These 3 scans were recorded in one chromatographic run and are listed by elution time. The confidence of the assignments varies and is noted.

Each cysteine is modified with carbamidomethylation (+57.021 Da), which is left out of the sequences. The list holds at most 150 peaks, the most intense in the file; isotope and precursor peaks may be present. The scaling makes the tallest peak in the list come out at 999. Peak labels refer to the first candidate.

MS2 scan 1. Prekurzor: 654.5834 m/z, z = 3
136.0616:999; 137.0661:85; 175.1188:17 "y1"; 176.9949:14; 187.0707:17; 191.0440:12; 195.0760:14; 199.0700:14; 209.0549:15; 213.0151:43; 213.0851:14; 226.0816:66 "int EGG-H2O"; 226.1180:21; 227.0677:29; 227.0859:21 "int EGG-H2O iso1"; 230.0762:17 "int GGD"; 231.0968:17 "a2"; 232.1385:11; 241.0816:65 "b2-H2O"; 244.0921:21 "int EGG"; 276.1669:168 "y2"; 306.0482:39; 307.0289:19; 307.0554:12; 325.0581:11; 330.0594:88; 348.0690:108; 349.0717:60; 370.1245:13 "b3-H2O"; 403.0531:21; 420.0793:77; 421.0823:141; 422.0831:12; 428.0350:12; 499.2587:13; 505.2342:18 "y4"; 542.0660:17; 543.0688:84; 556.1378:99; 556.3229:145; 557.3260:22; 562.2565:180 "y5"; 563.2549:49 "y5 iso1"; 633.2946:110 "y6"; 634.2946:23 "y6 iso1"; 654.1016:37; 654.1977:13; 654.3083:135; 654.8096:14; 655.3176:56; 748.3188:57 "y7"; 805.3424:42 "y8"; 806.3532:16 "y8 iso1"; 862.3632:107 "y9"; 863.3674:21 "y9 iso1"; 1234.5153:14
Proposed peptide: EEENKSS[Phospho]SEGGDAGNDTR
Confidence: 35%
Runners-up: EEENKSSS[Phospho]EGGDAGNDTR [30%]; EEENKS[Phospho]SSEGGDAGNDTR [30%]
Same sequence; the site is what is uncertain.

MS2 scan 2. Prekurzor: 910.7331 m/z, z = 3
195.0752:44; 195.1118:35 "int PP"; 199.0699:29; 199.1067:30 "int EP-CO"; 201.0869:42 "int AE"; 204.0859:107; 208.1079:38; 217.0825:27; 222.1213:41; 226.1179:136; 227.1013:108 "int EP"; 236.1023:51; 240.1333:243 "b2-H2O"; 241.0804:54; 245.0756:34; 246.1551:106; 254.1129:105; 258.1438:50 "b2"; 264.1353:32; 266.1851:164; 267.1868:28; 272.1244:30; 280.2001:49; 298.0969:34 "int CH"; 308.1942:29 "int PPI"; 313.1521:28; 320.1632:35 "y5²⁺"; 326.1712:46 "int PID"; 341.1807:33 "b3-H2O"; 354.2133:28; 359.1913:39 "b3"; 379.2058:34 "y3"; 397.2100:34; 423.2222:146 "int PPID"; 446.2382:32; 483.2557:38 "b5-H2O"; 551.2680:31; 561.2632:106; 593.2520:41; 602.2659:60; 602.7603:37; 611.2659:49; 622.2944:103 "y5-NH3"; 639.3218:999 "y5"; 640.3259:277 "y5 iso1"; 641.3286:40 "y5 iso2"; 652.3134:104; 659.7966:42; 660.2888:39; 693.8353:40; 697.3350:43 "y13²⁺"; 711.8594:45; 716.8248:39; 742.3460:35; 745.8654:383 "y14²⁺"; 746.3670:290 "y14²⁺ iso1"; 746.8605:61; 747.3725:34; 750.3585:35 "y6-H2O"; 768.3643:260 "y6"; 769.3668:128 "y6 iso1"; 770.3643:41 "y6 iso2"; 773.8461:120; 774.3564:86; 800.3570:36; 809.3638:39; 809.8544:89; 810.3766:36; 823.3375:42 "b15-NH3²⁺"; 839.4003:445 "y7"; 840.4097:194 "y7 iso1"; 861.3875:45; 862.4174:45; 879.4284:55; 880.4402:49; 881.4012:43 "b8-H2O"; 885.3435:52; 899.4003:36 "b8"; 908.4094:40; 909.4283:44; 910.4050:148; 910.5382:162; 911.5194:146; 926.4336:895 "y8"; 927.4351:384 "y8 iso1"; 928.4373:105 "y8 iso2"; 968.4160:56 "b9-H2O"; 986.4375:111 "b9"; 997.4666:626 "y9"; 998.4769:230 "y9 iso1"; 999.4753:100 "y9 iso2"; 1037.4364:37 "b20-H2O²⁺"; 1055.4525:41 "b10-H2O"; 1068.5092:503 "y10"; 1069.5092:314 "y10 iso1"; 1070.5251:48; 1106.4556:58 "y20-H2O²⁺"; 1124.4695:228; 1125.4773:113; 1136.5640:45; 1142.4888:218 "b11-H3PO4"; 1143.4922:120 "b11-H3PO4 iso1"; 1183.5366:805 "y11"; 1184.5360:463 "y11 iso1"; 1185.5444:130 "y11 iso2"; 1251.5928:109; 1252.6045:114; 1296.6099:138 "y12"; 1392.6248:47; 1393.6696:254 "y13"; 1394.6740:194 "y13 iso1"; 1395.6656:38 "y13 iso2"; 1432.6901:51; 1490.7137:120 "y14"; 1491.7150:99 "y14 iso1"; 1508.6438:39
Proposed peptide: EKTAACHTSSS[Phospho]PPIDAASAEPYGFR
Confidence: 65%
Runners-up: EKTAACHTSS[Phospho]SPPIDAASAEPYGFR [25%]; EKTAACHTS[Phospho]SSPPIDAASAEPYGFR [5%]
Same sequence; the site is what is uncertain.

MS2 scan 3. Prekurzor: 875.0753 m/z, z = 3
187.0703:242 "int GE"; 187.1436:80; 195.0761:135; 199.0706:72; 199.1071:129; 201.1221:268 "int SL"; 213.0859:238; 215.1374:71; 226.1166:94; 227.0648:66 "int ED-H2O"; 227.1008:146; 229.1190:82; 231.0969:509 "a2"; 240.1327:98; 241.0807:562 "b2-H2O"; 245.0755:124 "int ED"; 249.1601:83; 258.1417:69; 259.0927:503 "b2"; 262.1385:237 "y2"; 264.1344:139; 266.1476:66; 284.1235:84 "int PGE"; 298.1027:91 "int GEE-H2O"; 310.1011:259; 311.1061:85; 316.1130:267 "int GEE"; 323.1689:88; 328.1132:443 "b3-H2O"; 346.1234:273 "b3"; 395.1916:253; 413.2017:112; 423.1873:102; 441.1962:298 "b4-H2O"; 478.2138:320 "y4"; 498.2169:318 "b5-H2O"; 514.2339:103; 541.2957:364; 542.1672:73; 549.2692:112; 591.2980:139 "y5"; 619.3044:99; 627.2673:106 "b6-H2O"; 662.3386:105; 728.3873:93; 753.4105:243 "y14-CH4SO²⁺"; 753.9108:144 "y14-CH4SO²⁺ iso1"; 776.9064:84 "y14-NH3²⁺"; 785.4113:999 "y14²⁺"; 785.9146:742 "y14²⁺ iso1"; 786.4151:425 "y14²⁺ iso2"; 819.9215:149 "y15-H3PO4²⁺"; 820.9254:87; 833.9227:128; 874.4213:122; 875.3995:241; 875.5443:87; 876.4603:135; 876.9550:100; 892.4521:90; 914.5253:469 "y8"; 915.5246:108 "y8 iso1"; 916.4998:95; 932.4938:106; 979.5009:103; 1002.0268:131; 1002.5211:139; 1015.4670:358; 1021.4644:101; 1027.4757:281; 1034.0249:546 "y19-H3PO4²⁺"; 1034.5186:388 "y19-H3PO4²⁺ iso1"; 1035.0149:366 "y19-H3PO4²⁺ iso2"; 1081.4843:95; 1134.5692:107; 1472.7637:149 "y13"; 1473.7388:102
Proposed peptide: EESLGEELS[Phospho]PPGEM[Oxidation]KPLLLSEDK
Confidence: 90%

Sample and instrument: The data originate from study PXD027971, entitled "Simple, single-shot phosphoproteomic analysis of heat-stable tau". Species listed for the study: Macaca mulatta and Rattus norvegicus. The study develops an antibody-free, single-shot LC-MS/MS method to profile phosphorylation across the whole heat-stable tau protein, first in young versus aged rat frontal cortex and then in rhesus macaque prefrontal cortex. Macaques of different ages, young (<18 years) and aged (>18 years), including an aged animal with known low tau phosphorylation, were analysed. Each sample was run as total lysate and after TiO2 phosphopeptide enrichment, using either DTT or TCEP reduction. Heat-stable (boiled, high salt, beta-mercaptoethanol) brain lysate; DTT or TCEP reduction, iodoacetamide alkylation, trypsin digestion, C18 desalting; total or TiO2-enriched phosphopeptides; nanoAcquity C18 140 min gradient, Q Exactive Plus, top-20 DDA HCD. The sample: material: dorsolateral prefrontal cortex; time: 19.5 years of age; age group: aged, low tau phosphorylation; extract: heat-stable fraction, TiO2 phosphopeptide enrichment. Cleaved with trypsin.